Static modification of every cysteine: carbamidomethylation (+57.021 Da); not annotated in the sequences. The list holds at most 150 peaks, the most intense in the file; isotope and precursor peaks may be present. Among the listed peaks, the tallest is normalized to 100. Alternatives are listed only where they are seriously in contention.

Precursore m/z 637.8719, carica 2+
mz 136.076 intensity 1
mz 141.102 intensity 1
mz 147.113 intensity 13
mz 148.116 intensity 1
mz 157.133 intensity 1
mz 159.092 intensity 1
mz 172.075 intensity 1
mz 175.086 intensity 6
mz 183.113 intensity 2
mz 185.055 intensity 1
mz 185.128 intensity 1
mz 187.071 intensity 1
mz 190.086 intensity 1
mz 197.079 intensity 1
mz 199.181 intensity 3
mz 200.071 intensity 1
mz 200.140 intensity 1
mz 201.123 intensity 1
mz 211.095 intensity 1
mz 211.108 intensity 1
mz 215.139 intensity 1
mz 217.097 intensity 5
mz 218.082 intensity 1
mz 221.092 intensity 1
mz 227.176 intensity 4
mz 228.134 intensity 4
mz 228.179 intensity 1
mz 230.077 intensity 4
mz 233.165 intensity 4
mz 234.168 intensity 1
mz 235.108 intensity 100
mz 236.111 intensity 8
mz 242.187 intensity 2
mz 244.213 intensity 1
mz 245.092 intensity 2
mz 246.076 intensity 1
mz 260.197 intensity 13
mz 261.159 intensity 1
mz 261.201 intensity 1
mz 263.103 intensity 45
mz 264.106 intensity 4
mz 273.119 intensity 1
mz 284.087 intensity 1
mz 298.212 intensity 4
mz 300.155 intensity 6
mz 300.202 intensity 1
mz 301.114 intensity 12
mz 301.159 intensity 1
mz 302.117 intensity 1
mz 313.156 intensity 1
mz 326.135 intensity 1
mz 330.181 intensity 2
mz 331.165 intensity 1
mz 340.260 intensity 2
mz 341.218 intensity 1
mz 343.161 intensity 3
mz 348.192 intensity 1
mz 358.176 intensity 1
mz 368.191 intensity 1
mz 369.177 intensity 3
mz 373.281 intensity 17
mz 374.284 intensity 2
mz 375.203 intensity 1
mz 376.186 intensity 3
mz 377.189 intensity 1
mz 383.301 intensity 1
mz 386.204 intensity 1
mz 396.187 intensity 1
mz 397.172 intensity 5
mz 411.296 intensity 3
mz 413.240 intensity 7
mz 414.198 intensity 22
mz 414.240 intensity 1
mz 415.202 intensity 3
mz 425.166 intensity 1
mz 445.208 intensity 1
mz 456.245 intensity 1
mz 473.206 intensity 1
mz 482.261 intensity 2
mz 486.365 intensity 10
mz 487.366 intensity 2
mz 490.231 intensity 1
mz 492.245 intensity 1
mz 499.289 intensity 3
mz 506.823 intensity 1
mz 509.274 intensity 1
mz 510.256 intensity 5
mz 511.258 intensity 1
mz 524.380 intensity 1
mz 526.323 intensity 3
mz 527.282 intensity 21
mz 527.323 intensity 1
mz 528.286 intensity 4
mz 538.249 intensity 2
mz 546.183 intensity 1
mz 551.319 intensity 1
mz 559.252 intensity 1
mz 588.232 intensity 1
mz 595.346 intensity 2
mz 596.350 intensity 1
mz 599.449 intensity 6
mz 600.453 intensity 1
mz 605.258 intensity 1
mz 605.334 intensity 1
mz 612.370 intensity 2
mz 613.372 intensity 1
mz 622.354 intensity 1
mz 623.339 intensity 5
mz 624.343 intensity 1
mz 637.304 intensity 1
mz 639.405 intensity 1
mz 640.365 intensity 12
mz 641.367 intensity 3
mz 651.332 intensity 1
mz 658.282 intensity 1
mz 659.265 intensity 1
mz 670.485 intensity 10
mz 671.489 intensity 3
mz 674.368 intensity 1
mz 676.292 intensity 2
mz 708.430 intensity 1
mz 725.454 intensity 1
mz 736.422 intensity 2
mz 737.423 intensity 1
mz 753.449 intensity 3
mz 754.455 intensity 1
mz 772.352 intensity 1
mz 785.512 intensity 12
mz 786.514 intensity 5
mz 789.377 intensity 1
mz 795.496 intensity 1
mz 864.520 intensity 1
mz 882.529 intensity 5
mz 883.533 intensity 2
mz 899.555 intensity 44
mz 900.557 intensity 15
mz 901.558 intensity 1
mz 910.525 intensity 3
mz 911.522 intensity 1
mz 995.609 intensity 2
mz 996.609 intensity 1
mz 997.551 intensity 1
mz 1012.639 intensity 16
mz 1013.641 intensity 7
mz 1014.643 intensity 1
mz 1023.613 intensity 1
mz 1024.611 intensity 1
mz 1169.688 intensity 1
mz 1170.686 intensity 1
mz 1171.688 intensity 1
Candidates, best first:
1. DFINDALIILK, very high
Chemical formula: C60H99N13O17; Calculated monoisotopic mass: 1273.7282 Da; Error: +0.8 ppm; Bond coverage: 9 of 10; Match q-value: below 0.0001
Peak identities: 147.113 is y1 | 148.116 is y1 13C | 157.133 is int. AL-CO | 185.128 is int. AL | 187.071 is int. DA | 199.181 is int. LI-CO | 200.140 is int. IN-CO | 227.176 is int. LI | 228.134 is int. IN | 228.179 is int. LI 13C | 230.077 is int. ND | 233.165 is int. FI-CO | 234.168 is int. FI-CO 13C | 235.108 is a2 | 236.111 is a2 13C | 242.187 is y2-H2O | 245.092 is b2-H2O | 260.197 is y2 | 261.159 is int. FI | 261.201 is y2 13C | 263.103 is b2 | 264.106 is b2 13C | 298.212 is int. ALI | 300.155 is int. DAL | 301.114 is int. NDA | 301.159 is int. DAL 13C | 302.117 is int. NDA 13C | 340.260 is int. LII | 343.161 is int. IND | 348.192 is a3 | 358.176 is b3-H2O | 373.281 is y3 | 374.284 is y3 13C | 375.203 is int. FIN | 376.186 is b3 | 377.189 is b3 13C | 411.296 is int. ALII | 413.240 is int. DALI | 414.198 is int. INDA | 414.240 is int. DALI 13C | 415.202 is int. INDA 13C | 473.206 is b4-NH3 | 486.365 is y4 | 487.366 is y4 13C | 490.231 is b4 | 506.823 is y9^2 | 588.232 is b5-NH3 | 599.449 is y5 | 600.453 is y5 13C | 605.258 is b5 | 658.282 is b6-H2O | 659.265 is b6-NH3 | 670.485 is y6 | 671.489 is y6 13C | 676.292 is b6 | 772.352 is b7-NH3 | 785.512 is y7 | 786.514 is y7 13C | 789.377 is b7 | 882.529 is y8-NH3 | 883.533 is y8-NH3 13C | 899.555 is y8 | 900.557 is y8 13C | 901.558 is y8 13C2 | 995.609 is y9-NH3 | 996.609 is y9-NH3 13C | 1012.639 is y9 | 1013.641 is y9 13C | 1014.643 is y9 13C2

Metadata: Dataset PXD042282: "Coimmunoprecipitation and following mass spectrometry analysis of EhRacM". The sample was obtained from Entamoeba histolytica HM-1:IMSS. Experimental condition: strain: HM-1:IMSS; material: trophozoites; genotype: empty vector (pEhEx-HA mock); treatment: DSP crosslinking; medium: BIS medium; extract: anti-HA co-immunoprecipitation eluate. The proteins underwent trypsin digestion. The instrument was Orbitrap Fusion Lumos.